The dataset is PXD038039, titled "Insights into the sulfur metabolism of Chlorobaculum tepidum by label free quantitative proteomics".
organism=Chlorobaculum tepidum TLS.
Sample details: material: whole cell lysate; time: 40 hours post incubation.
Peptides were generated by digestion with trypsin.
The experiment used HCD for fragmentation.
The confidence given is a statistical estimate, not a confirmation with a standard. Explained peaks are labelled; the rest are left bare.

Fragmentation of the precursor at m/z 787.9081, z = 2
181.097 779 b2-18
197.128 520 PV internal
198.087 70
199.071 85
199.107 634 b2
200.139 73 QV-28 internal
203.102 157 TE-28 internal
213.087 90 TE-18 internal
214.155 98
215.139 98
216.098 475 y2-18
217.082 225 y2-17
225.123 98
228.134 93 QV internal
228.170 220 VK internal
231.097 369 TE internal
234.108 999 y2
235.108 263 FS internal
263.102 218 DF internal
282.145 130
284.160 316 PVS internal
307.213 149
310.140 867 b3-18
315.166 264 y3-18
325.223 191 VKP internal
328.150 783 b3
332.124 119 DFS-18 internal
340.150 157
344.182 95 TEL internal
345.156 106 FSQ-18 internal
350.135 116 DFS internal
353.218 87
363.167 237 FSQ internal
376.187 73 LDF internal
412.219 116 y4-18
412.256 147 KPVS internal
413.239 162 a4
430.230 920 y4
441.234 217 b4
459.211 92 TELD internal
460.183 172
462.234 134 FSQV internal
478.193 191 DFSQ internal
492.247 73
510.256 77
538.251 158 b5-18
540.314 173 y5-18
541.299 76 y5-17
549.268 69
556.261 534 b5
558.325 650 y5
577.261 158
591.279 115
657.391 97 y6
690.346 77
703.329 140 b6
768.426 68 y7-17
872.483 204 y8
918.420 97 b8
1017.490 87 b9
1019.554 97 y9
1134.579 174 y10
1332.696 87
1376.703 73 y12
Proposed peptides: {"PTELDFSQVKPVSQ": "99%"}
Formula: C70H111N17O24
Calculated monoisotopic mass: 1573.7988 Da
Matched intensity: 88%
Cleavages seen: 9 of 13
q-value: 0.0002
Protein's organism: Chlorobaculum tepidum
Observed mass: 1573.802 Da
Peptide ends: one end was not made by the enzyme
Order taken from the database: P1-T2, S7-Q8, P11-V12, S13-Q14